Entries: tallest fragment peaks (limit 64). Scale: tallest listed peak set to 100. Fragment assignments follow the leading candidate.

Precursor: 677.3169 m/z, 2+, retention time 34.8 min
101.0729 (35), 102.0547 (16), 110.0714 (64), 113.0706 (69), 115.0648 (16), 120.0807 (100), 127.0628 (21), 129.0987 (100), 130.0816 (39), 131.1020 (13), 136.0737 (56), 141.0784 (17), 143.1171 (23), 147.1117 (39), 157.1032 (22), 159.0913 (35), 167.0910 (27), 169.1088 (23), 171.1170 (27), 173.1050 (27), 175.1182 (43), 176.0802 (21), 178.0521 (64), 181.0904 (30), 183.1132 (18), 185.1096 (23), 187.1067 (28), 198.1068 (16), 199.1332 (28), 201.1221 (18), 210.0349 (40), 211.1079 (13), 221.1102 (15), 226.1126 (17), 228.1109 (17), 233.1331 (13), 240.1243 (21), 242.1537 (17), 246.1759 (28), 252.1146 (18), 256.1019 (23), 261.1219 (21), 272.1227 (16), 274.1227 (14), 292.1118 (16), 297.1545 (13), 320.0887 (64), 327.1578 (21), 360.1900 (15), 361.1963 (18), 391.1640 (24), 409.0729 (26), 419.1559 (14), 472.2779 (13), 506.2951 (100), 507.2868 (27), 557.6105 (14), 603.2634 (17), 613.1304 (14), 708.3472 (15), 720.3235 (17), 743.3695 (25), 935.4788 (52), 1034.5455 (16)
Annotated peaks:
147.1117  y1
246.1759  y2
506.2951  y4
708.3472  y6
935.4788  y9
1034.5455  y10
320.0887  b2
419.1559  b3
391.1640  a3
272.1227  int(DVG)
360.1900  int(PYV)
136.0737  imm. Y
Top candidate: [Carbamidomethyl]-M[Oxidation]DVGGLSDPYVK (0.25); alternatively M[Oxidation]D[Carbamidomethyl]VGGLSDPYVK (0.15)

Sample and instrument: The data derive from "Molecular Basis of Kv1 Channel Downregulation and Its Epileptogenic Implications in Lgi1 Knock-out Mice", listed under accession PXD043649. The origin of the sample is Mus musculus. The sample: extract: anti-Kv1.2 immunoprecipitate (CHAPS-solubilised). Proteins were subjected to digestion with trypsin. The peptides were measured on Q Exactive.